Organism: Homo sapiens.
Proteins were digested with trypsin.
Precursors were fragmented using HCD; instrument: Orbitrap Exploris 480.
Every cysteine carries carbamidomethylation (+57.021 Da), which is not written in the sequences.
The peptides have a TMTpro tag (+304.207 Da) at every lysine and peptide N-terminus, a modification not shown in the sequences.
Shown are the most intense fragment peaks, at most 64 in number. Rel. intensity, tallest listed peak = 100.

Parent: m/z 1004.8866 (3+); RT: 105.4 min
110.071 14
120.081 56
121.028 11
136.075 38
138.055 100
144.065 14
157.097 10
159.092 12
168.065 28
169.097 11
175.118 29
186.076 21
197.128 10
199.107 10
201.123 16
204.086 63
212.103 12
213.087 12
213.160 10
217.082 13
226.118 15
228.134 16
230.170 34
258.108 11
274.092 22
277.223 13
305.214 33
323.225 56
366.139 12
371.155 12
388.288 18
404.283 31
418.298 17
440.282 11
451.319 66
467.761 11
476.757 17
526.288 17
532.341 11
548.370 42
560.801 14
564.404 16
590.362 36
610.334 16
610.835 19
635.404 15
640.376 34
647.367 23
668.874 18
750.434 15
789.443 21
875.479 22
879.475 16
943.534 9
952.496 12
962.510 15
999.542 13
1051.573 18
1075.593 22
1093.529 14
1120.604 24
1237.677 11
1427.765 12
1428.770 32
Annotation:
mz,ion
451.319,y1 +K
548.370,y2 +P
635.404,y3 +S
750.434,y4 +D
879.475,y5 +E
1120.604,y8 +GLA
789.443,b4
952.496,b5 +Y
1051.573,b6 +V
1237.677,b8 +SV
136.075,Y immonium
305.214,whole tag
Shortlist:
  DLQQYVSVVVLDEVGLAEDSPK as its M+1 isotope 0.90
PTMs: only the fixed ones; Elemental formula: C122[13C]14H221N27[15N]4O44; Calculated mass: 3010.6360 Da; Matched intensity: 22%; Bond coverage: 10 of 21; Order not shown by the fragments: D1-Q4, S7-V8, V9-V14, G15-A17